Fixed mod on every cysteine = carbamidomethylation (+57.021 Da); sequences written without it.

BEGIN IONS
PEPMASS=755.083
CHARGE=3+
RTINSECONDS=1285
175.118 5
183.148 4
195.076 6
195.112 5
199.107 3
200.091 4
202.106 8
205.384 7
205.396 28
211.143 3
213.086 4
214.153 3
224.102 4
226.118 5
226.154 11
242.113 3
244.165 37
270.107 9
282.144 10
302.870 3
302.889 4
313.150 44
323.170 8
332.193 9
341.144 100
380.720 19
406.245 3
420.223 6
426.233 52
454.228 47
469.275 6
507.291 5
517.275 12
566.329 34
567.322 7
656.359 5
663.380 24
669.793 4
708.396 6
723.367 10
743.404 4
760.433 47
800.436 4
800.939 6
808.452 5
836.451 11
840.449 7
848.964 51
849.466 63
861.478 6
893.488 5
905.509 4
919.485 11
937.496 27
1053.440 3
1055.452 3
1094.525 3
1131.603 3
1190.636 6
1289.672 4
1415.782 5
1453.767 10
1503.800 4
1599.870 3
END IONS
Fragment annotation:
m/z 244.165: y2+ +PK
m/z 469.275: y4+ +PQ
m/z 566.329: y5+ +P
m/z 663.380: y6+ +P
m/z 332.193: y6++
m/z 760.433: y7+ +P
m/z 380.720: y7++
m/z 861.478: y8+ +T
m/z 1190.636: y11+ +SEI
m/z 1415.782: y13+ +PK
m/z 708.396: y13++
m/z 1599.870: y15+ +PS
m/z 800.436: y15++
m/z 848.964: y16++ +P
m/z 905.509: y17++ +L
m/z 213.086: b2+ +[Gln->pyro-Glu]-QT
m/z 270.107: b3+ +G
m/z 341.144: b4+ +A
m/z 454.228: b5+ +I
m/z 1289.672: b13+
m/z 1503.800: b15+ +IT
m/z 226.154: y2-H2O+
m/z 195.076: b2-H2O+
m/z 743.404: b8-H2O+
m/z 840.449: b17-H2O++
m/z 937.496: b19-H2O++
m/z 242.113: a3+
m/z 313.150: a4+
m/z 426.233: a5+
m/z 183.148: internal LP-CO
m/z 195.112: internal PP
m/z 199.107: internal TP
m/z 211.143: internal LP
m/z 226.118: internal PQ
m/z 282.144: internal PPS
m/z 323.170: internal PPQ
m/z 420.223: internal PPPQ
m/z 507.291: internal PPSPK
m/z 517.275: internal PPPPQ
m/z 656.359: internal PKSEIT
m/z 800.939: y15++ iso1
m/z 849.466: y16++ iso1
Interpretation: [Gln->pyro-Glu]-QTGAILPPSPKSEITPPPPQPK
Probability: 99%
Elemental formula: C104H167N25O31
Explained intensity: 83%
Backbone bonds with an ion: 15 of 21
Stretches of unproven order: Q1-T2, P8-S9, P10-K11, S12-E13, P19-Q20, P21-K22

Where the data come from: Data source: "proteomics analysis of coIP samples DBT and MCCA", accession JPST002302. This sample is of Mus musculus origin. Heart lysates in RIPA buffer immunoprecipitated with anti-DBT, anti-MCCA or IgG on protein G beads; tryptic peptides analysed label-free by nanoLC C18 on Q Exactive HF, positive ESI, data-dependent acquisition. The sample: treatment: anti-DBT antibody pull-down. The digest was prepared with trypsin. Fragmentation technique: HCD.